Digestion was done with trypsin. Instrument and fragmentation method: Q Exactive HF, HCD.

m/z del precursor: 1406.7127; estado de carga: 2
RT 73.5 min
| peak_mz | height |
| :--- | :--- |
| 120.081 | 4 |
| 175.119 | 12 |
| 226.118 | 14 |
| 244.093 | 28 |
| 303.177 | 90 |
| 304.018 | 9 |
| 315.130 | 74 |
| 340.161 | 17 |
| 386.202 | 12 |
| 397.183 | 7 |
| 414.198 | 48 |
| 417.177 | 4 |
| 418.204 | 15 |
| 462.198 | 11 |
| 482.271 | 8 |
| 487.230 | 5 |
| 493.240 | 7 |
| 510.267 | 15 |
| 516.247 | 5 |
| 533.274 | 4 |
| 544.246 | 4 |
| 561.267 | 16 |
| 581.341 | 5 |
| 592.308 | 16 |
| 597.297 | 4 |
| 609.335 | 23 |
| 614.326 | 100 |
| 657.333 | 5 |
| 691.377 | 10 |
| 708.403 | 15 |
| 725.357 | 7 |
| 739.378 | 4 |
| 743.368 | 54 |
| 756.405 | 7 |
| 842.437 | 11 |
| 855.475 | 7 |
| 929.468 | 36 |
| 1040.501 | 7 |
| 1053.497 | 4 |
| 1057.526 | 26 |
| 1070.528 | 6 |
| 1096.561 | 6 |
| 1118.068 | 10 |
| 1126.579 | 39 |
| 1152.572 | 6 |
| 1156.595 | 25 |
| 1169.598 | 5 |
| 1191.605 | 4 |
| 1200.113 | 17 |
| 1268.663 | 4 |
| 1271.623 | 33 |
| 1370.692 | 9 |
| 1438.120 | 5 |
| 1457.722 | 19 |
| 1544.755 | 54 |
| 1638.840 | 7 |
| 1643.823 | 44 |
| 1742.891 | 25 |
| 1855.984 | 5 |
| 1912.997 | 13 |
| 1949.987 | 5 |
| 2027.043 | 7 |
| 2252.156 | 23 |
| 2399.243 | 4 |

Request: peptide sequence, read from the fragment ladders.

In neutral form, the 2+ precursor at m/z 1406.7127 has a mass of 2811.411 Da.

Reading the y ions from the C-terminus, with water plus a proton (19.018) as the start:
y1 175.119: +156.101 = R
y2 303.177: +128.058 = Q
y3 418.204: +115.027 = D
y5 614.326: +196.122 = a gap consistent with P + V
y6 743.368: +129.042 = E
y7 842.437: +99.069 = V
y8 929.468: +87.031 = S
y9 1057.526: +128.058 = Q
y10 1156.595: +99.069 = V
y11 1271.623: +115.028 = D
y12 1370.692: +99.069 = V
y13 1457.722: +87.030 = S
y14 1544.755: +87.033 = S
y15 1643.823: +99.068 = V
y16 1742.891: +99.068 = V
y17 1855.984: +113.093 = L/I
y18 1912.997: +57.013 = G
y19 2027.043: +114.046 = N
y21 2252.156: +225.113 = a gap consistent with P + Q
How far from the last y ion to MH+? 560.26 = an unassigned stretch

We read the b series from the N-terminus, starting from a proton (1.007):
b2 244.093: +243.086 = a gap consistent with D + Q, or E + N, or G + W
b3 315.130: +71.037 = A
b4 414.198: +99.068 = V
b5 561.267: +147.069 = F
b ion 1070.528: +509.261 = an unassigned stretch
b ion 1169.598: +99.070 = V
b ion 1268.663: +99.065 = V

These steps get as far as {243.086}AVF{225.113}NGLVVSSVDVQSVE{196.122}DQR, leaving the gaps open. L is written for L/I.

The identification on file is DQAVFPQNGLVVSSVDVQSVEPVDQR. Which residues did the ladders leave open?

The gap of 243.086 is DQ, calculated 243.086.
The gap of 225.113 is PQ, calculated 225.111.
The gap of 196.122 is PV, calculated 196.121.
Total: 2811.404 Da calculated, 2811.411 Da from the precursor.

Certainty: confident, 99%
Fragment assignments: Imm-F 120.081, y1+ 175.119, PQ internal 226.118, b2+ 244.093, y2+ 303.177, b3+ 315.130, PQN internal 340.161, a4+ 386.202, PQNG internal 397.183, b4+ 414.198, y3+ 418.204, FPQN internal 487.230, PQNGL internal 510.267, a5+ 533.274, b5+ 561.267, y5-NH3+ 597.297, PQNGLV internal 609.335, y5+ 614.326, y6-H2O+ 725.357, y6+ 743.368, y7+ 842.437, y8+ 929.468, y9-NH3+ 1040.501, b10-NH3+ 1053.497, y9+ 1057.526, b10+ 1070.528, y21-NH3++ 1118.068, y21++ 1126.579, b11-NH3+ 1152.572, y10+ 1156.595, b11+ 1169.598, y22-NH3++ 1191.605, y22++ 1200.113, b12+ 1268.663, y11+ 1271.623, y12+ 1370.692, y13+ 1457.722, y14+ 1544.755, y15+ 1643.823, y16+ 1742.891, y17+ 1855.984, y18+ 1912.997, y19+ 2027.043, y21+ 2252.156